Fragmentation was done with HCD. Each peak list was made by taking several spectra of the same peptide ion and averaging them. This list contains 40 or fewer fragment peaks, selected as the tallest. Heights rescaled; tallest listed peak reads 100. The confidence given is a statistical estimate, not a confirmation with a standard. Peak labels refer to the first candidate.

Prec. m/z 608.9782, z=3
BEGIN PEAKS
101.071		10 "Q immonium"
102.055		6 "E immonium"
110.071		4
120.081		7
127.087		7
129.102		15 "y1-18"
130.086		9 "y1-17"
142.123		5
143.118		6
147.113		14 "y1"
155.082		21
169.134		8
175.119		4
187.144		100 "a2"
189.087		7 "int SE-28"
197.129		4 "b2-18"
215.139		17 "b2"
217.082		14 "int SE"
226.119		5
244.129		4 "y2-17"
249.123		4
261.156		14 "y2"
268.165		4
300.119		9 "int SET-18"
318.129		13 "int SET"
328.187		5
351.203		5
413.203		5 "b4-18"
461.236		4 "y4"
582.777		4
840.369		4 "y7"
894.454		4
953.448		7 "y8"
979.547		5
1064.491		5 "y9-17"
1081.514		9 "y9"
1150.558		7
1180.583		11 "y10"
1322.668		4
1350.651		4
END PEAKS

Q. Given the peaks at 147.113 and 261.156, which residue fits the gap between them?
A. The gap amounts to 114.043; the matching residue is asparagine (N) at residue mass 114.043.

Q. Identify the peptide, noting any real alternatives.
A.
1. TLSETIVQLIEDAENK and a sodium ion in place of a proton (+21.982 Da), position not fixed by the fragments, firm, 99%

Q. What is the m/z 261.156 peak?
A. m/z 261.156 is y2: the last 2 residues (NK), charge 1+.

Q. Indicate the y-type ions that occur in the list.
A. y1, y2, y4, y7, y8, y9 and y10.

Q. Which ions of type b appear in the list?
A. b2.

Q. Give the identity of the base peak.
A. At m/z 187.144: a2, corresponding to the first 2 residues (TL), charge 1+, minus CO.